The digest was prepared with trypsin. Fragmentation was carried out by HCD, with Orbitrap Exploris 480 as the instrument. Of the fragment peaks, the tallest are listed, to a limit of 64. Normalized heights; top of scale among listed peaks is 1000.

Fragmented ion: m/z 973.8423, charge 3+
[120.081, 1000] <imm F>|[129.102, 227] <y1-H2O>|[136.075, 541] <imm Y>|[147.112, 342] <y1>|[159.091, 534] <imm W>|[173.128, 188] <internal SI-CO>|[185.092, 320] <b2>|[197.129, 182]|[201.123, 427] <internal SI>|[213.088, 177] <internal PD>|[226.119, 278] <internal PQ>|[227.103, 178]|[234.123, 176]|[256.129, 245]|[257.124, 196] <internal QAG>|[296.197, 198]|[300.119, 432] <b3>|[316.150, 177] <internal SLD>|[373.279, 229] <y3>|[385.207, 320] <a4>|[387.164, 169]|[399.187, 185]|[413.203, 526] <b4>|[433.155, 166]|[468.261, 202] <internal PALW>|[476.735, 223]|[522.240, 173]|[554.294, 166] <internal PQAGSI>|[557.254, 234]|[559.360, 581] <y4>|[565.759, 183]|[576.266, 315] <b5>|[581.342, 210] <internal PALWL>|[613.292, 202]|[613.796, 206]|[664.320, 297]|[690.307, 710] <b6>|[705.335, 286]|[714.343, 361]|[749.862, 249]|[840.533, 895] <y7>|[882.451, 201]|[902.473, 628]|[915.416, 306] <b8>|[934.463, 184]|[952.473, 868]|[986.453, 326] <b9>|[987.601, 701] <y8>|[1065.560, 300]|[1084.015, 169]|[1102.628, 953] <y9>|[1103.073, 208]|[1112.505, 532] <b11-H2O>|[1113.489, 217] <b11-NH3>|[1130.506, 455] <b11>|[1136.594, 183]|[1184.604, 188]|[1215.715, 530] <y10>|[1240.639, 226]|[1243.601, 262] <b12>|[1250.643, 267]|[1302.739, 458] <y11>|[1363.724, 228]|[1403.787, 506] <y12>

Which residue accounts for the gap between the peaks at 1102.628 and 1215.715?
gap=113.087; residue=leucine or isoleucine (L/I); residue mass=113.084

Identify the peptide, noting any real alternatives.
  SPDIYNPQAGSITTATSLDFPALWLLK (99%)

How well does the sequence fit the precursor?
The error is -0.5 ppm, given a calculated m/z of 973.8428.

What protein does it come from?
Glycinin G2 (GY2, P04405, Glycine max), residues 320 to 346.

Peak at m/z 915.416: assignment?
Identity of m/z 915.416: b8 - the first 8 residues (SPDIYNPQ), charge 1+.

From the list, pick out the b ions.
b2, b3, b4, b5, b6, b8, b9, b11 and b12.